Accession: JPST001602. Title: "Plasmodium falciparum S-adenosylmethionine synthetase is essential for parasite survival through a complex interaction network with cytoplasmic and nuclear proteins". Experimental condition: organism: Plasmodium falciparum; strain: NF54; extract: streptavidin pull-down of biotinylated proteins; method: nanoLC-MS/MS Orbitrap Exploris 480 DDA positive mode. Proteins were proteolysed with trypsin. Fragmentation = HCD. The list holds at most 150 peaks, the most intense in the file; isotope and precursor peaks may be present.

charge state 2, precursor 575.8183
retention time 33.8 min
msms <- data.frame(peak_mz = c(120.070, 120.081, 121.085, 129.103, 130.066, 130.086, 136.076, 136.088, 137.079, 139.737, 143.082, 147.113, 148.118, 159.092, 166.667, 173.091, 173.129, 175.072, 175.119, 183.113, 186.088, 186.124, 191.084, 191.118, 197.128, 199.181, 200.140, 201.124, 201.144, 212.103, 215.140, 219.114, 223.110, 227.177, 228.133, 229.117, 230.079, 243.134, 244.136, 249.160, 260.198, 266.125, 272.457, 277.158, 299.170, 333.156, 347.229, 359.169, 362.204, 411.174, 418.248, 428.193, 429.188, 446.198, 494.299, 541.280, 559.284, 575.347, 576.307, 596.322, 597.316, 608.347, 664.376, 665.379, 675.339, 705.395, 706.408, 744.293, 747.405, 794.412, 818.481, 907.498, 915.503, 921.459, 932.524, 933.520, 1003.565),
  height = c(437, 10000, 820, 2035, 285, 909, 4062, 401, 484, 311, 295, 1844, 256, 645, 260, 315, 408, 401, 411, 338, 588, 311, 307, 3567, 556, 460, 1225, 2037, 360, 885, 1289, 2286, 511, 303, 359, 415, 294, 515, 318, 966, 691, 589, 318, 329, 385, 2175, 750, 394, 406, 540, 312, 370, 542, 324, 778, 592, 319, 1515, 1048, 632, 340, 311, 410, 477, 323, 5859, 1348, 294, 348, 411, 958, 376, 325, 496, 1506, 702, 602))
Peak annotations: Imm-F at 120.081; Imm-F isotope at 121.085; y1-H2O at 129.103; y1-NH3 at 130.086; y1 at 147.113; y1 isotope at 148.118; SI-CO internal at 173.129; SI-H2O internal at 183.113; AN internal at 186.088; a2 at 191.118; NL-CO internal at 200.140; SI internal at 201.124; NL-CO internal isotope at 201.144; PN internal at 212.103; b2 at 219.114; NL internal at 228.133; y2 at 260.198; ANL internal at 299.170; b3 at 333.156; y3 at 347.229; y4 at 494.299; y5 at 608.347; y6 at 705.395; y7 at 818.481; y8-NH3 at 915.503; y8 at 932.524; y8 isotope at 933.520; y9 at 1003.565
Assignment: FANLPNFSIK (0.99)
Mods: none
Molecular formula: C55H83N13O14
Monoisotopic mass: 1149.6182 Da
Precursor mass error: +3.3 ppm
Intensity explained: 61%
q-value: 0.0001
Residues whose order the peaks leave open: none